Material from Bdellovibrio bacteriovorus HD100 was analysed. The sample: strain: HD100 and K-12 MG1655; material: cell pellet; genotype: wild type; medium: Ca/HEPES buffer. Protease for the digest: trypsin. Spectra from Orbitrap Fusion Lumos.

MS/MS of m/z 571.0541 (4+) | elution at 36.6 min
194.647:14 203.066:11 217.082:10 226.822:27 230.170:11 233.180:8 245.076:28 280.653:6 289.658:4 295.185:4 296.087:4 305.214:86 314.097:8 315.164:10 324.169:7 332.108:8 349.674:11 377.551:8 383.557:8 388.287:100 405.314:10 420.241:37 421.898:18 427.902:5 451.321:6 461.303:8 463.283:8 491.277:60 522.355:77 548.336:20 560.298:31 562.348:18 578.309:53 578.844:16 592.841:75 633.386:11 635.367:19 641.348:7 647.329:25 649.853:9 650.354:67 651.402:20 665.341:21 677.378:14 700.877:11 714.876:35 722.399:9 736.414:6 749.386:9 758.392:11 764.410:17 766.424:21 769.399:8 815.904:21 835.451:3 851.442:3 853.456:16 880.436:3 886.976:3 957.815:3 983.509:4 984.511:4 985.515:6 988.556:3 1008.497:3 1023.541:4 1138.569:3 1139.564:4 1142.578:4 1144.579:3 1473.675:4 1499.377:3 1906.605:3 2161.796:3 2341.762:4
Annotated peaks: 522.355: y2 | 651.402: y3 | 766.424: y4 | 853.456: y5 | 420.241: b1 | 491.277: b2 | 578.309: b3 | 665.341: b4 | 592.841: b6++ | 650.354: b7++ | 714.876: b8++ | 758.392: b9++ | 815.904: b10++ | 633.386: y3-H2O | 835.451: y5-H2O | 560.298: b3-H2O | 647.329: b4-H2O | 641.348: b7-H2O++ | 463.283: a2 | 203.066: int. SD | 217.082: int. ES | 245.076: int. DE | 314.097: int. DES-H2O | 332.108: int. DES | 548.336: int. K[+304.2071]D | 562.348: int. EK[+304.2071] | 635.367: int. SK[+304.2071]D | 677.378: int. K[+304.2071]DE | 722.399: int. SSK[+304.2071]D | 764.410: int. SK[+304.2071]DE | 305.214: cleaved tag
Peptide matches:
  [+304.2071]-DASSSK[+304.2071]DESDEK[+304.2071]A, 0.99
Mods: a TMTpro tag on the N-terminus, a TMTpro tag on K6 and a TMTpro tag on K12; Formula: C76[13C]21H160N18[15N]6O37; Backbone bonds with an ion: 10 of 12; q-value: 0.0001; Protein match: Uncharacterized protein (Bd1924, Q6MLT1); Protein positions: 113-125